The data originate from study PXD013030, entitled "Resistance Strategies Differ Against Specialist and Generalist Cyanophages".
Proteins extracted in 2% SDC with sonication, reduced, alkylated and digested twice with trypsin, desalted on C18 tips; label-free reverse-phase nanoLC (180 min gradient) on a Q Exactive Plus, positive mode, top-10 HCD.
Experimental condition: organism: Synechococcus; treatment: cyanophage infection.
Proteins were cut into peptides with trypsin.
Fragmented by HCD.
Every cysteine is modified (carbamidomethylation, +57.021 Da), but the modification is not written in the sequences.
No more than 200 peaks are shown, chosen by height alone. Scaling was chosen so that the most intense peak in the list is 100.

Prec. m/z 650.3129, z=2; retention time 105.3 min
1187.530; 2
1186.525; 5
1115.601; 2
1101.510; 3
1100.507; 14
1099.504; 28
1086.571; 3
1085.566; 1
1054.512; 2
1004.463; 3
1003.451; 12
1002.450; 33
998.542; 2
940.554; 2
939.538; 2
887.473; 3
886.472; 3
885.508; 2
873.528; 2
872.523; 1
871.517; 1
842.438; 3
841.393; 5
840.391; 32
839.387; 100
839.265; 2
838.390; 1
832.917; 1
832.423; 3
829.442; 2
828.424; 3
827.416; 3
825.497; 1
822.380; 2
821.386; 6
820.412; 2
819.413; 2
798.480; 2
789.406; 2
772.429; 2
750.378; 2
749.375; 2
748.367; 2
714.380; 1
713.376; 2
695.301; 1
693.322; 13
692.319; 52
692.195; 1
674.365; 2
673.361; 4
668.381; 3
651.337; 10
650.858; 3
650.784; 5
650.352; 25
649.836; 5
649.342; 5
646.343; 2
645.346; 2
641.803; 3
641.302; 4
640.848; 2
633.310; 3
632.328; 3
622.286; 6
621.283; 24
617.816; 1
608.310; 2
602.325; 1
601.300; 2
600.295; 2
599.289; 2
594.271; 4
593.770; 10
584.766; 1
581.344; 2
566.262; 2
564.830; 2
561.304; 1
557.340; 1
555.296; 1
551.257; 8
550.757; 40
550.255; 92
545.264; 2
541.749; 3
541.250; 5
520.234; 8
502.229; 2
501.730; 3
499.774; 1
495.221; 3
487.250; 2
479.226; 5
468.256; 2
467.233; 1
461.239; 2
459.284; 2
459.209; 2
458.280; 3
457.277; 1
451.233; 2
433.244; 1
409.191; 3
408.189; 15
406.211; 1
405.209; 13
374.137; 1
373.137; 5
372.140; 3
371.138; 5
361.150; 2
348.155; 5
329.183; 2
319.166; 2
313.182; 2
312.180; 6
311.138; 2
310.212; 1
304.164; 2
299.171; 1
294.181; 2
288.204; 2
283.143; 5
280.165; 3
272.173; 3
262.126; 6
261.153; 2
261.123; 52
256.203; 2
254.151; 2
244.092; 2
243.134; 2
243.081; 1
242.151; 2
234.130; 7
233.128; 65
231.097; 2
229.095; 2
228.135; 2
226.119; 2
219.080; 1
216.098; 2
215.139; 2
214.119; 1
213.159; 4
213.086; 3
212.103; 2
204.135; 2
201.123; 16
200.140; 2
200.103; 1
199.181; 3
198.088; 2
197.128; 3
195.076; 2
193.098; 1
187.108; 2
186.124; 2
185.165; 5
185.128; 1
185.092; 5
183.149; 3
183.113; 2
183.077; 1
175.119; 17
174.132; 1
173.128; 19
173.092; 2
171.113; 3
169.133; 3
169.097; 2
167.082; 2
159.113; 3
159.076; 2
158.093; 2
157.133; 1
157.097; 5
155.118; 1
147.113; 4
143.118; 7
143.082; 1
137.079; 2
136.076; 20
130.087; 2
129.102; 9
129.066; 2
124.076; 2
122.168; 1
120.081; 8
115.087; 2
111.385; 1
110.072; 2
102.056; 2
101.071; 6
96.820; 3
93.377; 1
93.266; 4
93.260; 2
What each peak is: {"175.119": "y1 +R", "304.164": "y2 +E", "405.209": "y3 +T", "520.234": "y4 +D", "621.283": "y5 +T", "692.319": "y6 +A", "839.387": "y7 +F", "1002.450": "y8 +Y", "501.730": "y8 2+", "1099.504": "y9 +P", "550.255": "y9 2+", "1186.525": "y10 +S", "593.770": "y10 2+", "201.123": "b2 +IS", "461.239": "b4 +PY", "608.310": "b5 +F", "158.093": "y1-NH3", "541.250": "y9-H2O 2+", "584.766": "y10-H2O 2+", "183.113": "b2-H2O", "280.165": "b3-H2O", "173.128": "a2", "433.244": "a4", "641.302": "parent-H2O 2+", "157.097": "internal-SP-CO", "167.082": "internal-SP-H2O", "173.092": "internal-AT", "185.092": "internal-SP", "213.086": "internal-TE-H2O", "231.097": "internal-TE", "233.128": "internal-PY-CO", "261.123": "internal-PY", "283.143": "internal-YF-CO", "311.138": "internal-YF", "348.155": "internal-SPY", "408.189": "internal-PYF", "479.226": "internal-PYFA", "495.221": "internal-SPYF", "695.301": "internal-PYFATD", "102.056": "immonium E", "120.081": "immonium F", "136.076": "immonium Y", "137.079": "immonium Y M+1", "174.132": "a2 M+1", "234.130": "internal-PY-CO M+1", "262.126": "internal-PY M+1", "406.211": "y3 M+1", "409.191": "internal-PYF M+1", "502.229": "y8 2+ M+1", "541.749": "y9-H2O 2+ M+1", "550.757": "y9 2+ M+1", "551.257": "y9 2+ M+2", "594.271": "y10 2+ M+1", "622.286": "y5 M+1", "641.803": "parent-H2O 2+ M+1", "693.322": "y6 M+1", "840.391": "y7 M+1", "841.393": "y7 M+2", "1003.451": "y8 M+1", "1004.463": "y8 M+2", "1100.507": "y9 M+1", "1101.510": "y9 M+2", "1187.530": "y10 M+1"}
Peptide matches:
1. ISPYFATDTER (prob. 99%)
Mods: none
Precursor mass error: -2.3 ppm
Explained intensity: 71%
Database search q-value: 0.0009
Termini: one end was not made by the enzyme